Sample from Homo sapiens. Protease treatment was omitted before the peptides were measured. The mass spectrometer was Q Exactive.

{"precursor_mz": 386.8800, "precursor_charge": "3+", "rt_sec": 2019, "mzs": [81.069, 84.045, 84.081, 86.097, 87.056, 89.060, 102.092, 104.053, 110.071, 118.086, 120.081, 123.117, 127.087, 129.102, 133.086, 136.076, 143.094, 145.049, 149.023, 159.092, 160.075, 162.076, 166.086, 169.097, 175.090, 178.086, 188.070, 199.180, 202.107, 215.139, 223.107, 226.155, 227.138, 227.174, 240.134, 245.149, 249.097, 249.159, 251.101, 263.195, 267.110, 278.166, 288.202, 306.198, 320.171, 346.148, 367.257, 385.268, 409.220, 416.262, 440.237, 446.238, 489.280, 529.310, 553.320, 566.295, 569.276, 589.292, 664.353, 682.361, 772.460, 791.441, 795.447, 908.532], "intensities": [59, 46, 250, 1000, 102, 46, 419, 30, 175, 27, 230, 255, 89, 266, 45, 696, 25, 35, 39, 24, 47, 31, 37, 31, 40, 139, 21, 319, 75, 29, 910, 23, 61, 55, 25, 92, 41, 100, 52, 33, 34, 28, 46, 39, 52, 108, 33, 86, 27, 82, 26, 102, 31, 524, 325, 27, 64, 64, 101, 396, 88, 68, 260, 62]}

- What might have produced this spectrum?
  - SYLIEHQRI (99%)

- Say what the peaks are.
  84.05 [E-H2O immonium]; 86.10 [L/I immonium]; 110.07 [H immonium]; 136.08 [Y immonium]; 199.18 [int. LI-CO]; 223.11 [a2]; 227.17 [int. LI]; 249.10 [int. EH-H2O]; 251.10 [b2]; 267.11 [int. EH]; 288.20 [y2]; 416.26 [y3]; 553.32 [y4]; 664.35 [y5-H2O]; 682.36 [y5]; 795.45 [y6]; 908.53 [y7]